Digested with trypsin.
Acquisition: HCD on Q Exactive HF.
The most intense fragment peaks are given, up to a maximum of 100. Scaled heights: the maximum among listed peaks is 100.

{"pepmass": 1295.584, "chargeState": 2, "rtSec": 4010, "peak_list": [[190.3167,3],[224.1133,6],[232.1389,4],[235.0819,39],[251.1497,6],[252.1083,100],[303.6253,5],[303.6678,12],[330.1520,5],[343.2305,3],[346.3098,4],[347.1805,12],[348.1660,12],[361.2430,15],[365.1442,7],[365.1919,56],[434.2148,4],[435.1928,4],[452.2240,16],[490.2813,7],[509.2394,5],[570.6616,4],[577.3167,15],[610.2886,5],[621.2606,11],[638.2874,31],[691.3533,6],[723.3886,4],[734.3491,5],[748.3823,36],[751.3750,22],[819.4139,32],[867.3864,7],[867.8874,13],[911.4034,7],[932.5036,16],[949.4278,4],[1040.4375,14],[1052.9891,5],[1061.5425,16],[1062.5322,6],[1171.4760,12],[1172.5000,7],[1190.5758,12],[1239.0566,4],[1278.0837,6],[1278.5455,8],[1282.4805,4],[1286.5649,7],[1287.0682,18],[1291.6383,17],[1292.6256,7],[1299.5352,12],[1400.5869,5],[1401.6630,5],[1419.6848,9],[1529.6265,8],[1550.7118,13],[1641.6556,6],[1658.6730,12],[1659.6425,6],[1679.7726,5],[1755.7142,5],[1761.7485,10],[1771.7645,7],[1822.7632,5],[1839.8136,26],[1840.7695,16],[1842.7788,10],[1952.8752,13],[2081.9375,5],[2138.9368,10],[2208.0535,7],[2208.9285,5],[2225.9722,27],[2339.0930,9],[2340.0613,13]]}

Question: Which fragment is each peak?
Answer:
y3 361.24
y4 490.28
y5 577.32
y6 691.35
y7 748.38
y8 819.41
y9 932.50
y10 1061.54
y11 1190.58
y12 1291.64
y13 1419.68
y14 1550.71
y15 1679.77
y16 1839.81
y17 1952.88
y18 2081.94
y19 2138.94
y20 2225.97
y21 2339.09
b2 252.11
b3 365.19
b4 452.22
b5 509.24
b6 638.29
b7 751.38
b8 911.40
b9 1040.44
b10 1171.48
b11 1299.54
b12 1400.59
b13 1529.63
b14 1658.67
b15 1771.76
b16 1842.78
y3-H2O 343.23
y13-H2O 1401.66
y16-NH3 1822.76
y20-NH3 2208.93
b2-NH3 235.08
b3-H2O 347.18
b3-NH3 348.17
b4-H2O 434.21
b4-NH3 435.19
b6-NH3 621.26
b7-NH3 734.35
b14-NH3 1641.66
a2 224.11
a6 610.29
p-H2O²⁺ 1286.56
p-NH3²⁺ 1287.07
internal HL 251.15

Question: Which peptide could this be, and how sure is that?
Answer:
  NHLSGEIC(+57.02)EMQTEELAGNSETLK (confidence 0.99)

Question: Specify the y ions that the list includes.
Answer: y3, y4, y5, y6, y7, y8, y9, y10, y11, y12, y13, y14, y15, y16, y17, y18, y19, y20 and y21.